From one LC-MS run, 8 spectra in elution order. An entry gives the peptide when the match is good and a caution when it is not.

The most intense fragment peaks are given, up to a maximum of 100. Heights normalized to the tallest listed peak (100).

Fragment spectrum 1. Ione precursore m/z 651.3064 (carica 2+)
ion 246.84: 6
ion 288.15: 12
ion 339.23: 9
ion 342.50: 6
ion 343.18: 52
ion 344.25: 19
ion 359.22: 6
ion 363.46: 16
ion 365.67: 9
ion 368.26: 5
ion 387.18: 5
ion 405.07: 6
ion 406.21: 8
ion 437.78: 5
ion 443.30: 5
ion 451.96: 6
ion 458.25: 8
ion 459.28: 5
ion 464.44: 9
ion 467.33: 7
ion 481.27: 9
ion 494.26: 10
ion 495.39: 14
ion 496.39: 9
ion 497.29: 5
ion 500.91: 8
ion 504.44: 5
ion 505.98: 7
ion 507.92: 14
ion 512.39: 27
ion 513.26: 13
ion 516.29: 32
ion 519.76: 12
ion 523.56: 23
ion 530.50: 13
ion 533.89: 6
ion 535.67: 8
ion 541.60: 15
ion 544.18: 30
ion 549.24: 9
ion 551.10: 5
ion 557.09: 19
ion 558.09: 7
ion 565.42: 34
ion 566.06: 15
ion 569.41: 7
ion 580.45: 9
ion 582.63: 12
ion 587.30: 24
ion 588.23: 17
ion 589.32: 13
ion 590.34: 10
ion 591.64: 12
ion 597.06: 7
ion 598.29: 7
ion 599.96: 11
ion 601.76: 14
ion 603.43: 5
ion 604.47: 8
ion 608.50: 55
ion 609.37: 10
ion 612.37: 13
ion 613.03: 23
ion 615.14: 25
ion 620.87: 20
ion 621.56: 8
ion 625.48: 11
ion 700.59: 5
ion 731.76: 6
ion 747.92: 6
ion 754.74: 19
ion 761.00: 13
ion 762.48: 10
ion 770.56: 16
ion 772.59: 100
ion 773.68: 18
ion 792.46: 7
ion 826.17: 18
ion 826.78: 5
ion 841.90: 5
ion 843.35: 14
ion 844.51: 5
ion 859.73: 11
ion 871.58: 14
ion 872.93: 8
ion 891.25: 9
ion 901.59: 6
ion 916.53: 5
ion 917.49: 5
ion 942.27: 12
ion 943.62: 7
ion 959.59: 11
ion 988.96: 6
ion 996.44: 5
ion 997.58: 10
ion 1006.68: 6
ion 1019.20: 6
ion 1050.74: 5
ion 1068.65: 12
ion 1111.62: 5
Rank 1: GDVSK[+43.0058]EGQDPAR, 0.25
Fragment matches:
772.59  y7
343.18  y3
565.42  y10^2
512.39  b5-18
773.68  y7 iso1
959.59  b9
458.25  y4
359.22  b4
1111.62  y10-18

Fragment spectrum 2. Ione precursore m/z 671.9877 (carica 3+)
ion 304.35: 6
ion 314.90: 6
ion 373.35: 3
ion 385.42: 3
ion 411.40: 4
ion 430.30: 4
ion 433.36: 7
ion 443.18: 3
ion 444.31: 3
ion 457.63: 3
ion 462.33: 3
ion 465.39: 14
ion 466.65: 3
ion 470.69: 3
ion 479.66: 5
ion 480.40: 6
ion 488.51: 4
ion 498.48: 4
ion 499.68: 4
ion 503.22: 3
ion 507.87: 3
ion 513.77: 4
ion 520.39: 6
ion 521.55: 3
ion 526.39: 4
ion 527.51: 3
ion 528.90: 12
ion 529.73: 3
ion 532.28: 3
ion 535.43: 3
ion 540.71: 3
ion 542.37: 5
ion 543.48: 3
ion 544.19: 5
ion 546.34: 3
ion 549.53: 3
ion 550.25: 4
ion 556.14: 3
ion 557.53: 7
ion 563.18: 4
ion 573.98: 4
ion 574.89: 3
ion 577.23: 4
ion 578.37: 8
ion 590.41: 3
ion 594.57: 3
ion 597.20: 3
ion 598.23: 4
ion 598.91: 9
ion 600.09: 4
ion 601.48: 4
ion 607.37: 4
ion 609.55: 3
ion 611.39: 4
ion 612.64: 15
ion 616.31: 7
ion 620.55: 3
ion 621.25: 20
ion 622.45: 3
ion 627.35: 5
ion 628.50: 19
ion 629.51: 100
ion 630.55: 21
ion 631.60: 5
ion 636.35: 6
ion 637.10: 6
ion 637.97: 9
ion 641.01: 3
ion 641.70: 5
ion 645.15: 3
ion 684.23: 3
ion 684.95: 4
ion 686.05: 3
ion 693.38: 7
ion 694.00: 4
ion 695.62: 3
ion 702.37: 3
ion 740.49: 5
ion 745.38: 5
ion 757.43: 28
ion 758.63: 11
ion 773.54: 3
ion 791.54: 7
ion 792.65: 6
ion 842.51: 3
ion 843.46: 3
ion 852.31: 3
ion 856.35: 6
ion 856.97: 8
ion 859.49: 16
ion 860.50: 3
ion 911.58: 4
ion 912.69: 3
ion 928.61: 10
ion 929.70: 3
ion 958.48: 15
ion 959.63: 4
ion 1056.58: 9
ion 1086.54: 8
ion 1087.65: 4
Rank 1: AGDKEDENVQK[+43.0058]QPVEER, 0.90
Monoisotopic mass: 2012.9399 Da | Backbone bonds with an ion: 8 of 16 | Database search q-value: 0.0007 | Order not shown by the fragments: A1-D6, Q12-P13, E15-R17
Fragment matches:
629.51  b11^2 or y5
757.43  y6
859.49  b8
958.48  b9
528.90  y8^2
758.63  y6 iso1
928.61  y7
1056.58  y8
1086.54  b10
433.36  y3
616.31  b6
745.38  b7
611.39  y5-18
1087.65  b10 iso1
959.63  b9 iso1
860.50  b8 iso1
929.70  y7 iso1
532.28  y4

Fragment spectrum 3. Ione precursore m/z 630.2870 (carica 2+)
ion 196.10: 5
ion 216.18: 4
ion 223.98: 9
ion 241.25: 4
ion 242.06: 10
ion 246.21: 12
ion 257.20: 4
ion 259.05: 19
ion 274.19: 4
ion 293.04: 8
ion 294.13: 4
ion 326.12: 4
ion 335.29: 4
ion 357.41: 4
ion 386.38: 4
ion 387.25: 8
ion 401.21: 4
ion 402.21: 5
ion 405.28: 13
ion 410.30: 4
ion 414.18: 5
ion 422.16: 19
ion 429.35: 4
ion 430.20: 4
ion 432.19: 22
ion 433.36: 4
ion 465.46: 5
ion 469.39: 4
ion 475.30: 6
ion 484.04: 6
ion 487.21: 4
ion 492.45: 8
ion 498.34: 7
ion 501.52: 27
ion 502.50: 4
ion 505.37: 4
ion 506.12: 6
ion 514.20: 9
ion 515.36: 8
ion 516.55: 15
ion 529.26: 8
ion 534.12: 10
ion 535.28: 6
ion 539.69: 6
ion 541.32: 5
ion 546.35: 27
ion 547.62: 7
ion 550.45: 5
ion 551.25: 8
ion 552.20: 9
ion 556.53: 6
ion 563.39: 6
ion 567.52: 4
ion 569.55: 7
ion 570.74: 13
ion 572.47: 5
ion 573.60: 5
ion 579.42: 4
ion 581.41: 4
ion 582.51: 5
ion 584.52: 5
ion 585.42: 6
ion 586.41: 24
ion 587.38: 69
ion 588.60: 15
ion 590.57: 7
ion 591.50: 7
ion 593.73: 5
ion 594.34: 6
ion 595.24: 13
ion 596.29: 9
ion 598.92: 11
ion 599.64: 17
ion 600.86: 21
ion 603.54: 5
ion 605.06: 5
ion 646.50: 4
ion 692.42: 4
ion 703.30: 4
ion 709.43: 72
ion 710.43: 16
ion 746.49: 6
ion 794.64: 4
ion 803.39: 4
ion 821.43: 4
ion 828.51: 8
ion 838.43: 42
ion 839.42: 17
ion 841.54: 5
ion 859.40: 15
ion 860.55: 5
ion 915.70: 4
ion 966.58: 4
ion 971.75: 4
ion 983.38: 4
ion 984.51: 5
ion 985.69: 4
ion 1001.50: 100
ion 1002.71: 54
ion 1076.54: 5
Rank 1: SK[+43.0058]YEYNGEAR, 0.80; alternatively [+43.0058]-SKYEYNGEAR, 0.05
Fragment matches (best match):
1001.50  y8
709.43  y6
838.43  y7
546.35  y5
501.52  y8^2
432.19  y4
259.05  b2
422.16  b3
839.42  y7 iso1
710.43  y6 iso1
405.28  b3-17
246.21  y2
242.06  b2-17
529.26  y5-17
492.45  y8-18^2
551.25  b4
828.51  b6
241.25  b2-18
433.36  y4 iso1
821.43  y7-17

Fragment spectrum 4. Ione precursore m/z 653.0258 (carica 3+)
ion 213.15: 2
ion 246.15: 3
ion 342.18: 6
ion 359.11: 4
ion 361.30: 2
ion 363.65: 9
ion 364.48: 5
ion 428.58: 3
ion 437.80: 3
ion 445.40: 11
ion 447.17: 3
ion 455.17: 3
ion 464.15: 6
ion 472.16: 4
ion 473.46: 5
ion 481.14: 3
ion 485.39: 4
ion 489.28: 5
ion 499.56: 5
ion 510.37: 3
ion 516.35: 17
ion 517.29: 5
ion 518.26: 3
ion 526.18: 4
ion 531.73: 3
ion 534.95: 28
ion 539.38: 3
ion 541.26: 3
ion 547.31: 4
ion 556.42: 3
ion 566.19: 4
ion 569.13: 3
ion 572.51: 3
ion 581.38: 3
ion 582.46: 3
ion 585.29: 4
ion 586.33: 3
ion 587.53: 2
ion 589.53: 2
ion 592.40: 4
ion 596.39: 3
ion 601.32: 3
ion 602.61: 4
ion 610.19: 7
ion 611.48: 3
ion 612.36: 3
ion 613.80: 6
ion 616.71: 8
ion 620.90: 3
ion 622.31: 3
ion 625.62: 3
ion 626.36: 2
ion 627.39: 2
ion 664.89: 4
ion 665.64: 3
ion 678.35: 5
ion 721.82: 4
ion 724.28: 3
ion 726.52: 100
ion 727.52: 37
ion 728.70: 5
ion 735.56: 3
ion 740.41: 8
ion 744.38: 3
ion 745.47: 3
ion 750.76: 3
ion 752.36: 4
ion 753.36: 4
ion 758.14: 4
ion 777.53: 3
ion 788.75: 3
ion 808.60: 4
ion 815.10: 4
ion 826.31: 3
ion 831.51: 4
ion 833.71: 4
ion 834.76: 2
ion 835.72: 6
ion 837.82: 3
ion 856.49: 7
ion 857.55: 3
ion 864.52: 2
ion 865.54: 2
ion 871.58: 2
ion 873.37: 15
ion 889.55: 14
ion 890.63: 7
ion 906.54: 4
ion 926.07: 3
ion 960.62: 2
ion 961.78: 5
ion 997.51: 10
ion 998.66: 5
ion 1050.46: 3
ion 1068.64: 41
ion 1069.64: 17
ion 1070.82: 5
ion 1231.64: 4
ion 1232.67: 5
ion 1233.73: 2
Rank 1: unknown

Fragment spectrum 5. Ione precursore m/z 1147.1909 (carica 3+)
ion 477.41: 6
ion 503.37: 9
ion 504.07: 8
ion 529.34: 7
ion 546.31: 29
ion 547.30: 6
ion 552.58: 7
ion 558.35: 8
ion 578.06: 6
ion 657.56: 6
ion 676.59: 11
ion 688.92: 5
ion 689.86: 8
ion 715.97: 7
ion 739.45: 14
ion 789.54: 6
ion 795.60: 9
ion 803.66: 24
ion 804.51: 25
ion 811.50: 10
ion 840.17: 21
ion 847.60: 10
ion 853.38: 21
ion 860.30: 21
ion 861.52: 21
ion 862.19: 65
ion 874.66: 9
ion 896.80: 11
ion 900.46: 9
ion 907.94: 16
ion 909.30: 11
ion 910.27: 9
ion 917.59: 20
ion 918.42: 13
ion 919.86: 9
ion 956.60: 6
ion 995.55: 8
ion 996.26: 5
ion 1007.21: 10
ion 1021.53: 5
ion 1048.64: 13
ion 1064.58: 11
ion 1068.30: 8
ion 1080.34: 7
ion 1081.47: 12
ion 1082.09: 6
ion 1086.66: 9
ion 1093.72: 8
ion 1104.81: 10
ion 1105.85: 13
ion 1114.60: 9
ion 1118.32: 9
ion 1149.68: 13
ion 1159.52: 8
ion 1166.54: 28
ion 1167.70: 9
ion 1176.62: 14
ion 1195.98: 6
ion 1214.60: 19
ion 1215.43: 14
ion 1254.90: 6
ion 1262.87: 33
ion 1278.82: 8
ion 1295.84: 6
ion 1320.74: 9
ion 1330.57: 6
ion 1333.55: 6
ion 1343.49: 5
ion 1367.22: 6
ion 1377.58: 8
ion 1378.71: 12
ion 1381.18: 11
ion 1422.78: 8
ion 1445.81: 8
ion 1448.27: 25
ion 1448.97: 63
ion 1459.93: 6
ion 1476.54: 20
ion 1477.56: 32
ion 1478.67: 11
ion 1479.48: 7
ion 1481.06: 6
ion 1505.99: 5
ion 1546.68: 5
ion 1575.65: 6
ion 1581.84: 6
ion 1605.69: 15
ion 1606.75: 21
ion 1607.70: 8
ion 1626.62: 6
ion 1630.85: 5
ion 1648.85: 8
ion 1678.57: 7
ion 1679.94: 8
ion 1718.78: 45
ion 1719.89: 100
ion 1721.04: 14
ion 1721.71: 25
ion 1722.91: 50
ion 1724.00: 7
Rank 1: not identified

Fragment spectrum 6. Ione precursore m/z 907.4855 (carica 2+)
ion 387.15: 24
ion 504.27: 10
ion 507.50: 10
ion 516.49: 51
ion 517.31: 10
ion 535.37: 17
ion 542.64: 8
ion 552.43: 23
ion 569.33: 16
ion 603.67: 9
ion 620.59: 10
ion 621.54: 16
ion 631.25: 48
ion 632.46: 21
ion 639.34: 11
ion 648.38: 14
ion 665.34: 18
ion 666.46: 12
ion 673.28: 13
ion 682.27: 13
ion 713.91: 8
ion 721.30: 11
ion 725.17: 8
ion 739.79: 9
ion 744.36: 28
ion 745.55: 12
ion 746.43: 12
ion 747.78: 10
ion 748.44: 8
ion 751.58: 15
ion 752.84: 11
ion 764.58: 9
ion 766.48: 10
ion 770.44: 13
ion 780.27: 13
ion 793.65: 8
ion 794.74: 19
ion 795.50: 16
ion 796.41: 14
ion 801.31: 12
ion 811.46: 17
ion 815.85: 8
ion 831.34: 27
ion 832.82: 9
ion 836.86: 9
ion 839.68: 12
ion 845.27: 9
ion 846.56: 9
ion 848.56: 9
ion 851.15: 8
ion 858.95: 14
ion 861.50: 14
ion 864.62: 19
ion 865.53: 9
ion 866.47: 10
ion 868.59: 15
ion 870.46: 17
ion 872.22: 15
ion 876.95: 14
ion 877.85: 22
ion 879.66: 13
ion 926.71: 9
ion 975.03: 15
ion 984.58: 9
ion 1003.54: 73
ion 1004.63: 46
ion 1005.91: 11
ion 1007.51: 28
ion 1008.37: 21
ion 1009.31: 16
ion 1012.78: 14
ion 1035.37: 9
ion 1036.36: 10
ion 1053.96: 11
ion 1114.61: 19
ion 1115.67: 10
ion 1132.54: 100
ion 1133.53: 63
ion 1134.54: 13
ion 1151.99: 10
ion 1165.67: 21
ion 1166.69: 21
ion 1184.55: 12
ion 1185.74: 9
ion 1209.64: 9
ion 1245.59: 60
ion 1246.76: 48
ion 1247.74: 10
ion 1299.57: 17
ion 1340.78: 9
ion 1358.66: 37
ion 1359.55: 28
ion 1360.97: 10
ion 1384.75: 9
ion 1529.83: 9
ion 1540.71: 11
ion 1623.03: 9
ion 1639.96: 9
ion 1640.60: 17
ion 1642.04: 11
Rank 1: NVAK[+43.0058]LIEDGSLDELVR, 0.90
Monoisotopic mass: 1812.9581 Da | Backbone bonds with an ion: 10 of 15 | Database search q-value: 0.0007 | Order not shown by the fragments: N1-A3, D8-G9, D12-E13, V15-R16
Fragment matches:
1132.54  y10
1003.54  y9
1133.53  y10 iso1
1245.59  y11
631.25  y5
1246.76  y11 iso1
1004.63  y9 iso1
1358.66  y12
744.36  y6
1359.55  y12 iso1
831.34  y7
387.15  y3
665.34  b6-17
811.46  b7
870.46  y8-18
569.33  b5
682.27  b6
745.55  y6 iso1
1540.71  b14
1529.83  y13

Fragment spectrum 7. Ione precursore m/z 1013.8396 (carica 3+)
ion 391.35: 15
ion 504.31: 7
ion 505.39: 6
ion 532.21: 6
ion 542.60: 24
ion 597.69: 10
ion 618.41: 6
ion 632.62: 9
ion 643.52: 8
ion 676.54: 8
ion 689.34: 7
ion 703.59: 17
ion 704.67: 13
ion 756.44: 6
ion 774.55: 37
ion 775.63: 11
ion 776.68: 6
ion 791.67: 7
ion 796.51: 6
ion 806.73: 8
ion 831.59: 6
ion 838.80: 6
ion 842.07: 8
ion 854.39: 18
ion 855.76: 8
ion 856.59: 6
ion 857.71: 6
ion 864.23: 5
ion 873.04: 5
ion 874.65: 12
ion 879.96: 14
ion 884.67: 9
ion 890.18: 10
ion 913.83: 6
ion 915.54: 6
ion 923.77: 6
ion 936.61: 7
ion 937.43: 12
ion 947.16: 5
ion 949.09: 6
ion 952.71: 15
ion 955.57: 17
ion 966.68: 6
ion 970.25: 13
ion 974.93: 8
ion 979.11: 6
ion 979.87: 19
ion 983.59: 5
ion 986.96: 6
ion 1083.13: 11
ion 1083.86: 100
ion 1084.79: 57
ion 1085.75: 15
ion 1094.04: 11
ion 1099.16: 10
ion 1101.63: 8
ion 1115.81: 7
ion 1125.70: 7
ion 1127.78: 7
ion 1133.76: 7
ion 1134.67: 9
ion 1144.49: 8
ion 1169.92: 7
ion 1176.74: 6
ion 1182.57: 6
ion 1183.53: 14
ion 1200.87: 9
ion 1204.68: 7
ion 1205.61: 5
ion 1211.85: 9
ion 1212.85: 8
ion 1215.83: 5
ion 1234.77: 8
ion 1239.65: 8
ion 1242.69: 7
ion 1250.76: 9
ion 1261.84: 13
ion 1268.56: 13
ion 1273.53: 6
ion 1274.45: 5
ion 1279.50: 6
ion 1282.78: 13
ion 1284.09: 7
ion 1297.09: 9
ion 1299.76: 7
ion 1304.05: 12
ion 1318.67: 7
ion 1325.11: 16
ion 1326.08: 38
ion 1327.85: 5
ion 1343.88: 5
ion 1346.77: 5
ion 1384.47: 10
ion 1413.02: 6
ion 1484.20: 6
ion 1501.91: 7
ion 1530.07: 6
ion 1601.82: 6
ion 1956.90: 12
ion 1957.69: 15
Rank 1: no confident match

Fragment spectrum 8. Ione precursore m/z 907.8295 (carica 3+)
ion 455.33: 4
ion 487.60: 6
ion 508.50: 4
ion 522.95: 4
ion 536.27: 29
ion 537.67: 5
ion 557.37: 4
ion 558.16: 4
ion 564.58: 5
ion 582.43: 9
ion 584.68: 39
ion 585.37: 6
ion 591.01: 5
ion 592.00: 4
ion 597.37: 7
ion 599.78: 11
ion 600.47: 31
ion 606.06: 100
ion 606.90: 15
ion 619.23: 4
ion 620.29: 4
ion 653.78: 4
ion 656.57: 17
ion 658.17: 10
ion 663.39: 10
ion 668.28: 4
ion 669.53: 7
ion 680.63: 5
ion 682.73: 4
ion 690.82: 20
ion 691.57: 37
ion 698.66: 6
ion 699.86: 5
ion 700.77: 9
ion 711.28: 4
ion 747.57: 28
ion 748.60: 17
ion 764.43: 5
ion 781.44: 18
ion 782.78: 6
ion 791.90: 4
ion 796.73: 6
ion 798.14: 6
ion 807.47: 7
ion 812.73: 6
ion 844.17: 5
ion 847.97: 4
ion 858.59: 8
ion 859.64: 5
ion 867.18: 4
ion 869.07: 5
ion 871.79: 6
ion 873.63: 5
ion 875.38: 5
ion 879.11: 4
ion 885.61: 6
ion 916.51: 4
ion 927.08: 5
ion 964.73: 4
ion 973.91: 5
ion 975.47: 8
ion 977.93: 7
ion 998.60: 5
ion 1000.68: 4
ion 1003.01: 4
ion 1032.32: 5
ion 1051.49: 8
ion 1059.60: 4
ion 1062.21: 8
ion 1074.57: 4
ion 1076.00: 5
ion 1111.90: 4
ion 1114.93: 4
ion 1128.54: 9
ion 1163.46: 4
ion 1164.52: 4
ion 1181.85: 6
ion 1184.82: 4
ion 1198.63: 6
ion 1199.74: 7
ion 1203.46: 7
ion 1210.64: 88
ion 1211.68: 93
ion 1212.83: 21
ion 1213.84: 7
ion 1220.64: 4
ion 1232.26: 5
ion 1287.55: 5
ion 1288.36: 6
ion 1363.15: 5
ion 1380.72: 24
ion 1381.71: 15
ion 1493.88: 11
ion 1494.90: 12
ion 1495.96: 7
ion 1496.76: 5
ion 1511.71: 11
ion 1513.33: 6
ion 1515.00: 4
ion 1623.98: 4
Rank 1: HYPVKVSGVEIVPDPVVRGQPATFK with an M+2 precursor, 0.30; alternatively HYPVKVSGVEIVPDPVVRGQ[+0.9840]PATFK with an M+1 precursor, 0.10
Fragment matches (best match):
1210.64  y23^2
691.57  y6
600.47  y11^2
1493.88  y14-17
658.17  y12^2 or b18^3
1199.74  y11
998.60  y19^2
1623.98  y15

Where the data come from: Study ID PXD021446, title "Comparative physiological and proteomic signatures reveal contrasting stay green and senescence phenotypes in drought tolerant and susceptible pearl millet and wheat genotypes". Species in the dataset: Triticum aestivum and [Pennisetum] glaucum subsp. monodii. SDS/phenol protein extraction, SDS-PAGE pre-fractionation, in-gel trypsin digestion; 1 µg peptides on EASY-Spray C18 50 cm column, 90 min gradient, nESI-MS/MS on LTQ Orbitrap Elite, top-20 CID data-dependent acquisition; NSAF label-free quantification. Sample details: extract: total protein, SDS-PAGE pre-fractionated, in-gel tryptic digest. Enzymatic digestion was performed using trypsin. Which instrument and fragmentation? LTQ Orbitrap Elite and CID. Fragment tolerance: 0.5 m/z.